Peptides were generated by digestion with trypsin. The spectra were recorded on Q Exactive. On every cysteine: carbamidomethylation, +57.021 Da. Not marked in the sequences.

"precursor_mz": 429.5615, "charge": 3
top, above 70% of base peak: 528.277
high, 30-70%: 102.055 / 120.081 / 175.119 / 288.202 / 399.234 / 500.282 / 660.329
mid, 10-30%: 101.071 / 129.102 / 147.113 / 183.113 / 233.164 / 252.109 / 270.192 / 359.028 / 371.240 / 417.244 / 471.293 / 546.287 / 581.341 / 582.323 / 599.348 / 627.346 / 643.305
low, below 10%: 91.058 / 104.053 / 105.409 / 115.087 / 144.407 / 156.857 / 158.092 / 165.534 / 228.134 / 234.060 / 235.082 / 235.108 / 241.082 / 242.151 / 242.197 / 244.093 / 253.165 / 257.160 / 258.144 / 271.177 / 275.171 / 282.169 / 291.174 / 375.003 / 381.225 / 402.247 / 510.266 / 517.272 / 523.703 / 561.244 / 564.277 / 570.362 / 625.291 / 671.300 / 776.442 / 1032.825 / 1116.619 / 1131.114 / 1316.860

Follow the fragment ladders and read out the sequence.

From precursor m/z 429.5615 and charge 3+, the neutral mass comes to 1285.663 Da.

y ladder, read from the C-terminal end, beginning with water plus a proton (19.018):
y1 175.119: +156.101 = R
y2 288.202: +113.083 = L/I
y3 417.244: +129.042 = E
y4 546.287: +129.043 = E
y5 660.329: +114.042 = N
Last y -> MH+ (whole peptide): 626.34 = an unassigned stretch

b series, read from the N-terminus, starting from a proton (1.007):
b2 270.192: +269.185 = a gap, perhaps L/I + R
b3 399.234: +129.042 = E
b4 528.277: +129.043 = E
b5 627.346: +99.069 = V

The steps fix {269.185}EEVNEELR, where a mass stands for residues that they leave open. Read L as L or I.

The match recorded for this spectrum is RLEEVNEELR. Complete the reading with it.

269.185 = RL (calculated 269.185)
Its calculated mass is 1285.663 Da, and the precursor gives 1285.663.

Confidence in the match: 99%
Assigned peaks: Imm-E 102.055, y_1-NH3 158.092, y_1 175.119, a_2 242.197, int(NE) 244.093, b_2-NH3 253.165, b_2 270.192, y_2-NH3 271.177, y_2 288.202, a_3 371.240, b_3-H2O 381.225, b_3 399.234, y_3 417.244, a_4 500.282, b_4-H2O 510.266, b_4 528.277, y_4 546.287, a_5 599.348, b_5 627.346, y_5-NH3 643.305, y_5 660.329